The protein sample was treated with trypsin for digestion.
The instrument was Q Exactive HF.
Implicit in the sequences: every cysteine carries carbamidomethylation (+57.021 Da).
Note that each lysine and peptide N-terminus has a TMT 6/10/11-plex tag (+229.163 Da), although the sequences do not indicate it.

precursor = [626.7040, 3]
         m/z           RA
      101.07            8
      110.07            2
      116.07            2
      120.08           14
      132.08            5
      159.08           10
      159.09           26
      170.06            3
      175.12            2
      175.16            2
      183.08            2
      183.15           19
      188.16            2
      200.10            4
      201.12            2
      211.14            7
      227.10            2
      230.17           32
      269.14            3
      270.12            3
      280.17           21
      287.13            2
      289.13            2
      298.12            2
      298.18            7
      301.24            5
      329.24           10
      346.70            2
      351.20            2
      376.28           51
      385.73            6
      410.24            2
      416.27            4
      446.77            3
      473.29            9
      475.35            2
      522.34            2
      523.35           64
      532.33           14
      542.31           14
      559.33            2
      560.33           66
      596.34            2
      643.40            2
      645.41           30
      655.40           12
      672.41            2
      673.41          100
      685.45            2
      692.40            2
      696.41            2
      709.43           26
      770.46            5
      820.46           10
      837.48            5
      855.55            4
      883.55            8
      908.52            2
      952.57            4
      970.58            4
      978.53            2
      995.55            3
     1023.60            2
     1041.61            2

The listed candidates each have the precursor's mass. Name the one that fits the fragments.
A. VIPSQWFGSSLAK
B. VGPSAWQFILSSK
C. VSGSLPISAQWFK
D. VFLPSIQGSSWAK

Select C (VSGSLPISAQWFK).

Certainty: 99%
Assignments: b5 at 673.41, b4 at 560.33, y2 at 523.35, y1 at 376.28, whole tag at 230.17, a5 at 645.41, W immonium at 159.09, y3 at 709.43, int(SLP-H2O) at 280.17, int(LP-CO) at 183.15, b4-H2O at 542.31, F immonium at 120.08, a4 at 532.33, b5-H2O at 655.40, int(SA) at 159.08, b1 at 329.24, y4-NH3 at 820.46, b3 at 473.29, Q immonium at 101.07, b7 at 883.55, int(SLP) at 298.18, int(LP) at 211.14, b6 at 770.46, y4 at 837.48, a1 at 301.24, b8-H2O at 952.57, int(AQ) at 200.10, b8 at 970.58, b2 at 416.27, a7 at 855.55, y6 at 995.55, y3-NH3^2 at 346.70, int(SAQ) at 287.13, y5 at 908.52, int(SL) at 201.12, y6-NH3 at 978.53, b9 at 1041.61, y3-NH3 at 692.40, b9-H2O at 1023.60